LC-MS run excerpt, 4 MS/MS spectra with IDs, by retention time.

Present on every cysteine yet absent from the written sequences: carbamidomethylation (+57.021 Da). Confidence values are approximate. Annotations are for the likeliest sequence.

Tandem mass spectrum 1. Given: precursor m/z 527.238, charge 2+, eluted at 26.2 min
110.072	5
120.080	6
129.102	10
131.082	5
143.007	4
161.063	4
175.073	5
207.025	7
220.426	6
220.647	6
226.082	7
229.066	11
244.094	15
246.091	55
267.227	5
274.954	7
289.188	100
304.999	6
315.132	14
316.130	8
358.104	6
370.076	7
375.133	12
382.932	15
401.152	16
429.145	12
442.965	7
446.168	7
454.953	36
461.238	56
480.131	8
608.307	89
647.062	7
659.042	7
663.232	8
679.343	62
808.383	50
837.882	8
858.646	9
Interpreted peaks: 461.238 y4, 608.307 y5, 679.343 y6, 808.383 y7, 120.080 immonium F
Potential peptides:
* [+43.0058]-DSEAFQSAR, high
Modifications: carbamylation on the N-terminus; Molecular formula: C42H64N14O18; Precursor neutral mass: 1052.461 Da

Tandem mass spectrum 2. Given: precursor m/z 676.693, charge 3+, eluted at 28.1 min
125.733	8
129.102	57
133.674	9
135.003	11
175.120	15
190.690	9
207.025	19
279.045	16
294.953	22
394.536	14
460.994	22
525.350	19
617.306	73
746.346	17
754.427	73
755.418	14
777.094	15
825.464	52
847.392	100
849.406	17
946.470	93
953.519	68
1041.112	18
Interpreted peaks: 175.120 y1, 617.306 y5, 746.346 y6, 847.392 y7, 946.470 y8, 525.350 b5, 754.427 b7, 825.464 b8, 953.519 b9
Potential peptides:
* GRVLVNDAQKVTEGQQER picked at isotope +1, high
Modifications: none; Molecular formula: C83H143N29O30; Precursor neutral mass: 2027.057 Da (M+1 peak)

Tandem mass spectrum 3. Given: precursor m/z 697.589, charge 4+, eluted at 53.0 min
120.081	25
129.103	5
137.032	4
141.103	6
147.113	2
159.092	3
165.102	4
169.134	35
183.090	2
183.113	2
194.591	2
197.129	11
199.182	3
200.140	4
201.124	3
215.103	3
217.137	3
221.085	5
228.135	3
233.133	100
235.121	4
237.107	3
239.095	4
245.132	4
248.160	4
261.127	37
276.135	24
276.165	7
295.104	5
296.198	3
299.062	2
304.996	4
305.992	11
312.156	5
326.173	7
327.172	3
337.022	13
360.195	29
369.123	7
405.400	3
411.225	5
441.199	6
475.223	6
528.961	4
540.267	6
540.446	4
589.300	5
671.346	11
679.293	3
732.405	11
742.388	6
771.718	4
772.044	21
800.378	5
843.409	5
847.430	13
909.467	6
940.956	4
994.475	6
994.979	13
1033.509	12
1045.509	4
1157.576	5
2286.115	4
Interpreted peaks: 147.113 y1, 248.160 y2, 732.405 y6, 847.430 y7, 1033.509 y8, 994.475 y16++, 771.718 y19+++, 261.127 b2, 360.195 b3, 475.223 b4, 671.346 b6, 800.378 b7, 129.103 y1-H2O, 197.129 b2-CH4SO, 296.198 b3-CH4SO, 411.225 b4-CH4SO, 233.133 a2, 200.140 internal-LN-CO, 215.103 internal-VD, 228.135 internal-LN, 235.121 internal-PH, 276.135 internal-FQ, 312.156 internal-VDP, 326.173 internal-PVE, 441.199 internal-DPVE, 120.081 immonium F, 159.092 immonium W, 994.979 y16++ 13C
Potential peptides:
* M[+15.9949]IVDPVEPHGEMKFQWDLNAWTK, high
Modifications: oxidation on M1; Molecular formula: C127H187N31O36S2; Precursor neutral mass: 2786.327 Da

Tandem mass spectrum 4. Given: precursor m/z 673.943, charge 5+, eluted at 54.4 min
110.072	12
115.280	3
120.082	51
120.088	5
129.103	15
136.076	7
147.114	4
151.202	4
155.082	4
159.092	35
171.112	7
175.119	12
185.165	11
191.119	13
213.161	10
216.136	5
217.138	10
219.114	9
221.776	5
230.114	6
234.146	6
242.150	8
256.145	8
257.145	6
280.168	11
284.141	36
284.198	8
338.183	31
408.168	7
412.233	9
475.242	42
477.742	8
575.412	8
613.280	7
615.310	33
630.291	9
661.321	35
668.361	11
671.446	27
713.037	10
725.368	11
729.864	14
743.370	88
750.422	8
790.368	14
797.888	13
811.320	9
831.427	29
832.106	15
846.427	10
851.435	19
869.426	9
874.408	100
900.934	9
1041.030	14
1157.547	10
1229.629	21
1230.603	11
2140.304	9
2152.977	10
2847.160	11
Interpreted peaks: 175.119 y1, 338.183 y2, 475.242 y3, 661.321 y4, 790.368 y5, 1229.629 y9, 615.310 y9++, 797.888 y12++, 630.291 b5, 743.370 b6, 874.408 b7, 1157.547 b9, 725.368 b6-H2O, 230.114 internal-TQ, 242.150 internal-QL, 256.145 internal-PW-CO, 284.141 internal-PW, 412.233 internal-PWK, 110.072 immonium H, 120.082 immonium F, 136.076 immonium Y, 159.092 immonium W
Potential peptides:
* ERQESLMPWKPQLFHLDPITQEWHYR picked at isotope +1, high
Modifications: none; Molecular formula: C155H226N42O41S; Precursor neutral mass: 3364.679 Da (M+1 peak)

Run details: The sample originates from Homo sapiens. The protease here was trypsin. Fragmentation was done with HCD.